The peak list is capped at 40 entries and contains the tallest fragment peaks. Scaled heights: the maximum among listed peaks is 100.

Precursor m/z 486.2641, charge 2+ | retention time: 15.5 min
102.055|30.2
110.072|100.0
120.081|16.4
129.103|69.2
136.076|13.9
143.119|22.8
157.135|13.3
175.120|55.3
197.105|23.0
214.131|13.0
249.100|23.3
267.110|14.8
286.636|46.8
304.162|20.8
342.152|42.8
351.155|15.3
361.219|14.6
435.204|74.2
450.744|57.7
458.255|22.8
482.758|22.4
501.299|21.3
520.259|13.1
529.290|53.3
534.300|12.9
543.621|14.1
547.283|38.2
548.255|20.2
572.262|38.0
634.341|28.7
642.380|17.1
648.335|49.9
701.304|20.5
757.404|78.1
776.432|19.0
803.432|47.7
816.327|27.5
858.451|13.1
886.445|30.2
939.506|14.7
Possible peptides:
1. APGDTELLR	fairly high, 90%
Modified residues: none
Monoisotopic mass: 970.5084 Da
Precursor mass error: +5.4 ppm
Bond coverage: 3 of 8
Protein's organism: Acididesulfobacillus acetoxydans
Observed mass: 970.514 Da
Order taken from the database: G3-L8
Fragment matches: [(102.06, "imm. E"), (175.12, "y1"), (450.74, "y8++"), (803.43, "y7")]
Probable second peptide in the scan: GRPFALDEHMER (3+, m/z 486.57): b2 214.13, y2 304.16, y3 435.20, b4 458.26, b5 529.29, y4 572.26, y5 701.30, b7 757.40, y6 816.33, b8 886.45

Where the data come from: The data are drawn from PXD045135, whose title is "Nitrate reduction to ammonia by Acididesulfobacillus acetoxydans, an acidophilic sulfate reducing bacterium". Species of origin: Acididesulfobacillus acetoxydans. Sample details: strain: DSM 29876; material: cells; medium: anoxic basal medium with glycerol and yeast extract; time: mid-exponential phase; treatment: sulfate as electron acceptor (20 mM sulfate). The proteins had been digested by trypsin. Acquired on Orbitrap Exploris 480 with HCD.